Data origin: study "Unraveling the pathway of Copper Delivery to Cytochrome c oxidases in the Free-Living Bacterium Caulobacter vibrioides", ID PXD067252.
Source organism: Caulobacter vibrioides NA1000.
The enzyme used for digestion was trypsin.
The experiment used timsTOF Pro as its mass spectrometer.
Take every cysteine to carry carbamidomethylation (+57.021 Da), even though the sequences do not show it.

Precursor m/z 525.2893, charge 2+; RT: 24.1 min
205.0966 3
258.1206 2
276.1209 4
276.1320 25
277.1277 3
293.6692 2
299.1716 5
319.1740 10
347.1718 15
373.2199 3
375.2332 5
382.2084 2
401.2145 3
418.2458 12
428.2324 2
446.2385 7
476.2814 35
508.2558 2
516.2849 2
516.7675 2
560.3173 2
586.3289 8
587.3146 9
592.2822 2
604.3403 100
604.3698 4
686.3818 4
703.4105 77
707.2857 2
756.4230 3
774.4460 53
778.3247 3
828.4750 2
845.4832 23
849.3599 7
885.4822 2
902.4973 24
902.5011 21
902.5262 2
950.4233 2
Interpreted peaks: y3 375.2332, y4 476.2814, y5 604.3403, y6 703.4105, y7 774.4460, y8 845.4832, y9 902.5011, b2 205.0966, b3 276.1320, b4 347.1718, b5 446.2385, y5-18 586.3289, y5-17 587.3146, y5-18^2+ 293.6692, y6-17 686.3818, y9-17 885.4822, b3-18 258.1206, b5-18 428.2324, a4 319.1740, a5 418.2458, p-18^2+ 516.2849, AVQ internal 299.1716
Proposed peptide: FGAAVQTTVR - confident
Monoisotopic mass: 1048.5665 Da | Precursor error: -2.4 ppm | Backbone bonds with an ion: 7 of 9 | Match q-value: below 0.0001 | Source protein: DEAD-box RNA helicase-like protein (CCNA_01546, A0A0H3C896) | Organism: Caulobacter vibrioides | Measured neutral mass: 1048.564 Da | Stretches of unproven order: T8-R10